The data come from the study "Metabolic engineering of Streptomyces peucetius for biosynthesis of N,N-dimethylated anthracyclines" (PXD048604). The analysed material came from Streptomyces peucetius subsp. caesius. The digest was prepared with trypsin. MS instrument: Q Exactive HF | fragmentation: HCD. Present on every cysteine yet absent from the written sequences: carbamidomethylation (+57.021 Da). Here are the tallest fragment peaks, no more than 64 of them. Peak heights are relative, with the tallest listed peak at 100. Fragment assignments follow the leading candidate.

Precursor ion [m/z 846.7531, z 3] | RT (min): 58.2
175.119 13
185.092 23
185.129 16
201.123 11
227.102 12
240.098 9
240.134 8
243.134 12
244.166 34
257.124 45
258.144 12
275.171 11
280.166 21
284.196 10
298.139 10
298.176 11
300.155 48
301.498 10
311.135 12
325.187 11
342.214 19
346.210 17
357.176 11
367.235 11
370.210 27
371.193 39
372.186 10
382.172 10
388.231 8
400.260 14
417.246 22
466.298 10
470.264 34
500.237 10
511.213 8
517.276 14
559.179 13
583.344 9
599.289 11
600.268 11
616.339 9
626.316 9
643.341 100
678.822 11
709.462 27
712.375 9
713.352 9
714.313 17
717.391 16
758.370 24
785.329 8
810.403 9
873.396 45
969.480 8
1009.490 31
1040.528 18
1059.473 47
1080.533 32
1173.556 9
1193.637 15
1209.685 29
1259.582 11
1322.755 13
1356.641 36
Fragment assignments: [(275.171, "y2+"), (346.210, "y3+"), (417.246, "y4+"), (643.341, "y6+"), (758.370, "y7+"), (873.396, "y8+"), (1059.473, "y9+"), (1259.582, "y11+"), (1356.641, "y12+"), (678.822, "y12++"), (300.155, "b3+"), (371.193, "b4+"), (470.264, "b5+"), (583.344, "b6+"), (712.375, "b7+"), (969.480, "b9+"), (1040.528, "b10+"), (258.144, "y2-NH3+"), (626.316, "y6-NH3+"), (185.092, "int PS"), (185.129, "int IA"), (201.123, "int SL"), (227.102, "int PE"), (240.134, "int AAP"), (243.134, "int LE"), (280.166, "int PSL-H2O"), (284.196, "int IAV"), (298.139, "int PEA"), (298.176, "int PSL"), (500.237, "int LEEQ"), (714.313, "int PSLWDD")]
First choice: ADIAVLEEQAAAPSLWDDPEAAQK (confidence 99%)
Modifications: none
Elemental formula: C111H172N28O40
Theoretical neutral mass: 2537.2286 Da
Precursor mass error: +3.5 ppm
Intensity explained: 56%
Cleavages seen: 16 of 23
Residues the ladder does not order: A1-I3, E8-Q9, S14-L15, P19-E20, Q23-K24
Looks chimeric with: AANLLSENGLPIVGVPK, charge 2, m/z 846.49; its peaks: y2+ 244.166, b3+ 257.124, b4+ 370.210, y7+ 709.462, y12+ 1209.685